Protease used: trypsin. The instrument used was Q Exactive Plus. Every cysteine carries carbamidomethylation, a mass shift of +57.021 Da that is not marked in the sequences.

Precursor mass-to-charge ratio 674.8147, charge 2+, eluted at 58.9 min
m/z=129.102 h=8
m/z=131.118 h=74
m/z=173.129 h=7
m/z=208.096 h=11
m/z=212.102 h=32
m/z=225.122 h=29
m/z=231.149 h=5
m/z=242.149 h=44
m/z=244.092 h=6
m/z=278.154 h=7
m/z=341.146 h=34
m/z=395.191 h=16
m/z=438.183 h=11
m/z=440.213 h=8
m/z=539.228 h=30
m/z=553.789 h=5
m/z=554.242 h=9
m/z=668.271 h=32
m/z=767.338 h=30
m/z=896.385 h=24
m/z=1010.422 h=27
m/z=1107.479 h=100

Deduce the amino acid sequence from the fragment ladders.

The neutral mass is 1347.615 Da for the 2+ precursor at m/z 674.8147.

y ions, from the C-terminus, starting at water plus a proton (19.018):
y2 278.154: +259.136 = a gap that fits K + M (order open)
y3 438.183: +160.029 = C(+57.02)
y4 539.228: +101.045 = T
y5 668.271: +129.043 = E
y6 767.338: +99.067 = V
y7 896.385: +129.047 = E
y8 1010.422: +114.037 = N
y9 1107.479: +97.057 = P
Delta mass, final y ion to intact peptide (MH+): 241.14 = a gap that fits L/I + Q (order open)

Result: [gap 241.14]PNEVETC[gap 259.136], incomplete where a mass is shown.

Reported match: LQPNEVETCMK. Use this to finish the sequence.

LQ weighs 241.143, for the gap of 241.14.
MK weighs 259.135, for the gap of 259.136.
Total: 1347.616 Da calculated, 1347.615 Da from the precursor.

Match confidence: 99%
Annotation: 129.10 y1-H2O | 212.10 internal PN | 225.12 b2-NH3 | 242.15 b2 | 244.09 internal NE | 278.15 y2 | 341.15 internal PNE | 438.18 y3 | 440.21 internal PNEV | 539.23 y4 | 554.24 y9++ | 668.27 y5 | 767.34 y6 | 896.39 y7 | 1010.42 y8 | 1107.48 y9